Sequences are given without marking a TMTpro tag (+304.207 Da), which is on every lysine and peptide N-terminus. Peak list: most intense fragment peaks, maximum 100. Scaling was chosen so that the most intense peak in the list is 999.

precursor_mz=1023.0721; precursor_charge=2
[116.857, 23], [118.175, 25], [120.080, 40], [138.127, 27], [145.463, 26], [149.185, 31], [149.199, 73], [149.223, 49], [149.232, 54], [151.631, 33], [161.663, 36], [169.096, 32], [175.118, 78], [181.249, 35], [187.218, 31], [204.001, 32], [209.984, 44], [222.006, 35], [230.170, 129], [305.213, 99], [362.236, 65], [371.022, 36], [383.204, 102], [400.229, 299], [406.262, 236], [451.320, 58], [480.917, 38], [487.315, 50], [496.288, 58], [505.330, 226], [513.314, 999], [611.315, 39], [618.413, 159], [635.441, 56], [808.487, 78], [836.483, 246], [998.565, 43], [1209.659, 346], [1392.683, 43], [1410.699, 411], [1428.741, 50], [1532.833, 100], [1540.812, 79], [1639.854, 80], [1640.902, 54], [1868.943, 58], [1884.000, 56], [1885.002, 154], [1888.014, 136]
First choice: TVLW[+31.9898]PNGLSLDIPAGR 0.90
Elemental formula: C86[13C]7H150N22[15N]2O27 | Calculated monoisotopic mass: 2044.1278 Da | Error: +0.9 ppm | Backbone bonds with an ion: 8 of 15 | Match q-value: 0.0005 | Protein match: Prolow-density lipoprotein receptor-related protein 1 (Lrp1, Q91ZX7) | Position in protein: 698-713 | Species: Mus musculus | Neutral mass: 2044.130 Da | Residues the ladder does not order: P5-N6, G7-D11, P13-G15
Fragment matches:
- internal PA, 169.096
- y1, 175.118
- whole tag, 305.213
- y4-NH3, 383.204
- y4, 400.229
- b1, 406.262
- b2-H2O, 487.315
- y5-NH3, 496.288
- b2, 505.330
- y5, 513.314
- y6-NH3, 611.315
- b3, 618.413
- a4, 808.487
- b4, 836.483
- y10, 998.565
- y12, 1209.659
- y13-NH3, 1410.699
- b11, 1532.833
- y14, 1540.812

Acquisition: The sample originates from Mus musculus. The enzyme used for digestion was trypsin. Tandem mass spectra were obtained on Orbitrap Fusion Lumos.